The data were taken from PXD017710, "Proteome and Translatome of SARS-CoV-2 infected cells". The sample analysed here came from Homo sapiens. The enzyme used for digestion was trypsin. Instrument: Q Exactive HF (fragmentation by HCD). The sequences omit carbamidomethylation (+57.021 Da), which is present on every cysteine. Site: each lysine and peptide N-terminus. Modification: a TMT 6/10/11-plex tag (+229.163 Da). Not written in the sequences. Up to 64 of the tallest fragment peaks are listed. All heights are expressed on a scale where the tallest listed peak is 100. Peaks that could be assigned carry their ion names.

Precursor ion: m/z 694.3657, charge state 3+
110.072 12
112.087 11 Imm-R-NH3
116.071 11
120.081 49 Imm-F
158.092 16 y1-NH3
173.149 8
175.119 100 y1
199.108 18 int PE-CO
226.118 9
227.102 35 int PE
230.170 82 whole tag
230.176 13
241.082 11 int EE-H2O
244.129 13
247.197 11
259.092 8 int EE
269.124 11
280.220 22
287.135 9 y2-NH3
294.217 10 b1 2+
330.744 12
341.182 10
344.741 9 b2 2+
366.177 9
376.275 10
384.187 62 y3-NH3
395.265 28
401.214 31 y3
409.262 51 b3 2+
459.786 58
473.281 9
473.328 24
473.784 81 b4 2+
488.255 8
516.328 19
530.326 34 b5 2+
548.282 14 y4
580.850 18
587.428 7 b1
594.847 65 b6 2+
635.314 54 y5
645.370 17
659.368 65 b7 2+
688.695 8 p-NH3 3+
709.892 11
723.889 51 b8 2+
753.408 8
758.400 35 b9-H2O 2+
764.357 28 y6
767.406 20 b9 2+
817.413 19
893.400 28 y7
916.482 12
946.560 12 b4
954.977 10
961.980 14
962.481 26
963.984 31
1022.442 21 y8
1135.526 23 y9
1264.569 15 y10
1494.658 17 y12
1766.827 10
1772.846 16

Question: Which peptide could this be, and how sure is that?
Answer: KTEELEEESFPER (99%)

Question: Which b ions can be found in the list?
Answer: b1, b2, b3, b4, b5, b6, b7, b8 and b9.